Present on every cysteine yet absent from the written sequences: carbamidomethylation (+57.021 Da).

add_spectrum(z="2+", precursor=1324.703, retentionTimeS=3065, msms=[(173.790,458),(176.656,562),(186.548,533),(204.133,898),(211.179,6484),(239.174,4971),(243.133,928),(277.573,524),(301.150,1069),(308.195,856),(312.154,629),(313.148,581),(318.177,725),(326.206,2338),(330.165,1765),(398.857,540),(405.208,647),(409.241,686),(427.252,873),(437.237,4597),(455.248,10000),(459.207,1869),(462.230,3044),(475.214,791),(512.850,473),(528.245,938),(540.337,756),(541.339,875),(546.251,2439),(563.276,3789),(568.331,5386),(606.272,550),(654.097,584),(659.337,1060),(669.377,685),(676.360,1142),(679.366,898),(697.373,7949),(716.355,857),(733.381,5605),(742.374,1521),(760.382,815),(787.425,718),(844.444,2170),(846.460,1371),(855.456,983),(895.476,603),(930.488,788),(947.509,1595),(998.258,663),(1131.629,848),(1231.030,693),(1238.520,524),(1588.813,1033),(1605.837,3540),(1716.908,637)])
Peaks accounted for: {"204.133": "y2+", "211.179": "a2+", "239.174": "b2+", "243.133": "int EI", "301.150": "y3-NH3+", "308.195": "b3-H2O+", "312.154": "int ISE-H2O", "318.177": "y3+", "326.206": "b3+", "330.165": "int ISE", "405.208": "y4+", "427.252": "a4+", "437.237": "b4-H2O+", "455.248": "b4+", "459.207": "int SEIE", "462.230": "y5+", "475.214": "int PFTE", "540.337": "a5+", "546.251": "y6-NH3+", "563.276": "y6+", "568.331": "b5+", "659.337": "y7-NH3+", "669.377": "a6+", "676.360": "y7+", "679.366": "b6-H2O+", "697.373": "b6+", "716.355": "y8-NH3+", "733.381": "y8+", "844.444": "b7+", "846.460": "y9+", "930.488": "y10-NH3+", "947.509": "y10+", "1131.629": "y12+", "1588.813": "b14+", "1605.837": "y16+", "1716.908": "y17-NH3+"}
Leading candidate: [Delta:H(2)C(2)]-VISEIEFAKPFTEALTIGITGSNGK, 90%
Calculated monoisotopic mass: 2647.4109 Da
Intensity explained: 86%
Bonds covered: 18 of 24
Protein's organism: Flavobacterium johnsoniae
Residues whose order the peaks leave open: V1-I2, A8-K9, P10-E13, G24-K25

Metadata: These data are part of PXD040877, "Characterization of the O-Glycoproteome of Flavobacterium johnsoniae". The sample analysed here came from Flavobacterium johnsoniae UW101. Sample details: strain: UW101; material: soluble fraction; extract: SDS-PAGE gel bands, trypsin digest. Cleavage enzyme: trypsin. Measured on Orbitrap Fusion Lumos.